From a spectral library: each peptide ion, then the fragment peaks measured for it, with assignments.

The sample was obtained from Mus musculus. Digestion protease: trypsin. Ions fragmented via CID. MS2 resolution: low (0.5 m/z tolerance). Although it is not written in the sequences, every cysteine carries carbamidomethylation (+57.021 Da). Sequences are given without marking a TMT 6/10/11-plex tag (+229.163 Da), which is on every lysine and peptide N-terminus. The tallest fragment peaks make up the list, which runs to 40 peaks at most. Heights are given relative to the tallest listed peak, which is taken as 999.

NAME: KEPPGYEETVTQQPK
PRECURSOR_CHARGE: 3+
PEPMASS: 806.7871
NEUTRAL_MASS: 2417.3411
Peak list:
1131.1|57;
973.8|999 (b13²⁺);
959.8|57;
929.2|32 (y6);
918.2|114;
909.7|261 (b12²⁺);
900.6|163;
854.1|36;
852.1|51 (y13²⁺);
845.6|279 (b11²⁺);
836.6|89 (b11-H2O²⁺ or b11-NH3²⁺);
831.3|95 (y5 M+1);
830.2|166 (y5);
823.7|32;
801.0|166 (prec-H2O³⁺);
798.2|91;
795.1|444 (b10²⁺);
789.2|37;
786.1|221 (b10-H2O²⁺ or b10-NH3²⁺);
780.5|32;
775.4|111;
772.0|51;
745.6|239 (b9²⁺ or y11-H2O²⁺);
737.0|36;
736.2|41;
729.2|91 (y4);
717.4|32 (b2 M+1);
716.3|67 (b2);
712.3|33 (y4-NH3);
695.1|105 (b8²⁺);
630.4|67 (b7²⁺);
602.2|35 (y3 M+1);
601.2|91 (y3);
584.1|71 (y3-NH3);
583.1|38;
474.2|124 (y2 M+1);
473.2|487 (y2);
472.5|34;
376.2|53 (y1);
358.9|53
Confidence in the match: almost certain, 99%

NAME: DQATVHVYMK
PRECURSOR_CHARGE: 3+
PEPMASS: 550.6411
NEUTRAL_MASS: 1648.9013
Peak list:
869.5|43;
770.4|114 (y4 M+1);
769.3|188 (y4);
748.3|41;
747.1|33;
745.3|82 (b5 M+1);
744.3|184 (b5);
726.2|32;
671.3|177 (y3 M+1);
670.3|609 (y3);
653.6|23;
645.0|52;
638.0|87 (b9²⁺);
572.5|245 (b8²⁺);
558.5|30;
544.9|228;
542.1|223;
540.2|26;
536.1|51;
533.1|67;
531.3|31;
530.3|58;
529.4|69;
524.8|53;
518.9|41;
516.1|64;
515.3|109;
508.4|48 (y2 M+1);
507.3|213 (y2);
498.3|24;
490.9|860 (b7²⁺);
476.9|51;
454.3|65;
453.7|122 (y5²⁺);
446.2|52;
444.7|29;
441.5|999 (b6²⁺);
427.4|106;
399.7|23;
376.3|104 (y1)
Confidence in the match: almost certain, 99%

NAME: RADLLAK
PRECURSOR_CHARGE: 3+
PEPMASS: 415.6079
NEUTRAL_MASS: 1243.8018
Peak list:
770.2|15;
674.3|57 (y4 M+1);
673.2|329 (y4);
672.4|15;
668.2|44;
560.2|84 (y3);
555.1|16;
546.0|202;
544.9|253;
544.2|169 (a3);
543.6|43;
535.9|18;
508.6|41;
475.1|16;
448.2|23 (y2 M+1);
447.2|156 (y2);
444.4|62;
435.3|57 (b6²⁺);
433.2|23;
421.3|16;
409.6|82 (prec-H2O³⁺);
406.8|77;
400.9|22;
399.7|114 (b5²⁺);
398.1|44;
394.1|67;
390.7|15;
387.2|17;
385.7|43;
376.2|83 (y1);
350.7|41;
343.2|69 (b4²⁺);
342.2|17;
336.7|15;
294.1|25;
286.8|999 (b3²⁺);
286.0|23;
250.6|68;
238.0|43;
230.2|41
Confidence in the match: highly likely, 95%

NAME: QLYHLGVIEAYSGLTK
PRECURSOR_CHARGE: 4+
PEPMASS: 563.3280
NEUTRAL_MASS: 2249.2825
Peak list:
831.0|360 (b13²⁺);
821.9|51;
802.4|167 (b12²⁺);
758.9|282 (b11²⁺);
716.3|61;
677.4|351 (b10²⁺);
674.9|64;
667.9|39;
647.3|35 (y4);
641.8|96 (b9²⁺);
640.4|34;
630.2|34;
629.2|98;
627.7|33;
625.7|999;
592.0|581;
590.5|44 (y3);
577.1|51;
572.2|53;
558.8|165 (prec-H2O⁴⁺);
557.3|80;
554.3|582;
548.4|234;
535.2|192;
529.3|68;
526.6|64;
525.8|42;
520.7|422 (b7²⁺);
506.6|117;
487.5|43;
478.2|64 (y2 M+1);
477.2|322 (y2);
471.3|99 (b2);
442.7|73 (b5²⁺);
386.3|78 (b4²⁺);
377.2|60 (y1 M+1);
376.3|367 (y1);
358.9|181;
315.3|126;
286.8|35
Confidence in the match: almost certain, 99%

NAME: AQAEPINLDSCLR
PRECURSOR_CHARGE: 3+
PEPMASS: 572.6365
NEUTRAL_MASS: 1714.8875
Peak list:
878.3|94;
877.1|396 (y7);
839.2|210 (b6);
771.3|105 (b12²⁺);
763.1|188 (y6);
651.1|88 (y5 M+1);
650.1|539 (y5);
634.8|108 (b10²⁺);
632.2|90;
630.2|158 (b4 M+1);
629.2|857 (b4);
604.9|111;
591.2|101 (b9²⁺);
566.6|568 (prec-H2O³⁺);
563.7|244;
561.4|144;
560.6|207;
558.1|97;
557.0|249;
554.9|100;
553.0|104;
552.2|92;
551.2|165;
546.4|315;
544.1|999 (y9²⁺);
539.6|109;
537.3|85;
535.5|490;
533.8|944 (b8²⁺);
500.3|100 (b3);
477.2|255 (b7²⁺);
463.1|93;
439.2|368 (y7²⁺);
431.2|101;
420.2|385 (b6²⁺);
406.2|179;
376.2|143;
363.6|274;
325.1|114;
315.3|102
Confidence in the match: almost certain, 99%